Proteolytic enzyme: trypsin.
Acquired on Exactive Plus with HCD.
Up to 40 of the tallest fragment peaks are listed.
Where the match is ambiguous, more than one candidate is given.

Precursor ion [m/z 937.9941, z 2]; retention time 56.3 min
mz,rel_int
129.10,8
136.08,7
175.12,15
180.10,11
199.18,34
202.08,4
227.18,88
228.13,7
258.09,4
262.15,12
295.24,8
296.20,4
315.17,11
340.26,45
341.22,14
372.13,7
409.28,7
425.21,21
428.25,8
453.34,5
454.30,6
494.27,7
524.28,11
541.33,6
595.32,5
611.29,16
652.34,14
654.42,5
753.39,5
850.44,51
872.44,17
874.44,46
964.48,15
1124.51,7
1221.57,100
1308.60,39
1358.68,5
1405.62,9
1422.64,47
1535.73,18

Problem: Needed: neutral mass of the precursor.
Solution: 1873.974 Da, where the mass equals 2 times (m/z − 1.00728).

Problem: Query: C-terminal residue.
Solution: R (arginine).

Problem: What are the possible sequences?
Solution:
  LLILNSPC[+57.0215]NPTGAVYSR (0.99)

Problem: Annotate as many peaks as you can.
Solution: y(11) 1221.57, b(2) 227.18, y(8) 850.44, y(13) 1422.64, b(3) 340.26, y(12) 1308.60, a(2) 199.18, y(3) 425.21, y(14) 1535.73, y(16)-18(2+) 872.44, y(11)(2+) 611.29, y(1) 175.12, y(9) 964.48, y(6) 652.34, int(ILN) 341.22, y(2) 262.15, y(4) 524.28, int(LNS) 315.17, y(13)-17 1405.62, int(ILNS) 428.25, y(10) 1124.51, int(LN) 228.13, immonium Y 136.08, int(PC[+57.0215]N) 372.13, int(LILN) 454.30, b(4) 453.34, y(5) 595.32, y(7) 753.39, b(6) 654.42, int(NS) 202.08, int(PC[+57.0215]) 258.09

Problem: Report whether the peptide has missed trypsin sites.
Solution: The peptide contains none.